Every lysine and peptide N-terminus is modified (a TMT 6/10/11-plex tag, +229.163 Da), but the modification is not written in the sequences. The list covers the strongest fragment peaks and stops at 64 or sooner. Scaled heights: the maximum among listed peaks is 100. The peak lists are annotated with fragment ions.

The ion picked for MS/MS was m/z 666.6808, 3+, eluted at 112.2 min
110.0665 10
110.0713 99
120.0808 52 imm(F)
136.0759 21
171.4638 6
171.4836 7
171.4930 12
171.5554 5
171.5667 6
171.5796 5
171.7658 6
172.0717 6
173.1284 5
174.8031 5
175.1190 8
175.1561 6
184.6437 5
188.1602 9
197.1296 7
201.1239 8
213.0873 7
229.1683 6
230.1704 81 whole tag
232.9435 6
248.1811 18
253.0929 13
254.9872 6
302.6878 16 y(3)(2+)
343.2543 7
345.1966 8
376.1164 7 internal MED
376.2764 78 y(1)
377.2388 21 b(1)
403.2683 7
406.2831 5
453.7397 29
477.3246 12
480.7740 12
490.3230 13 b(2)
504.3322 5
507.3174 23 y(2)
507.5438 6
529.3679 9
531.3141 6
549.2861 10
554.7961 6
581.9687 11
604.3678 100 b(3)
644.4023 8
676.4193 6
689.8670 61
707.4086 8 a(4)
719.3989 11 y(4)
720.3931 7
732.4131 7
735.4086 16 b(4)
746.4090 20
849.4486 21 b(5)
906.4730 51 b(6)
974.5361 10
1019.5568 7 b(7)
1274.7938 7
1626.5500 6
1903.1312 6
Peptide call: FINMNGLMEDPMK (prob. 99%)
Modified residues: only the fixed ones
Chemical formula: C82[13C]8H146N18[15N]2O24S3
Theoretical neutral mass: 1997.0190 Da
Share of listed intensity explained: 47%
Backbone bonds with an ion: 11 of 12
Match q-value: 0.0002
Protein match: Nuclear receptor corepressor 1 (NCOR1, O75376)
Taxon: Homo sapiens
Observed mass: 1997.021 Da
Stretches of unproven order: M8-E9

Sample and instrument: Sample origin: Homo sapiens. FASP trypsin digestion, 6-plex TMT labelling, HPLC peptide fractionation, TiO2 phosphopeptide enrichment; nano-LC (EASY-nLC 1000) C18 gradient with formic acid/acetonitrile, Orbitrap Exploris 480, DDA top-15 HCD. Experimental condition: strain: HUDEP2; material: cells; mixed conditions: wild type and HBB knockout. Peptides were generated by digestion with trypsin. The data were collected using HCD fragmentation.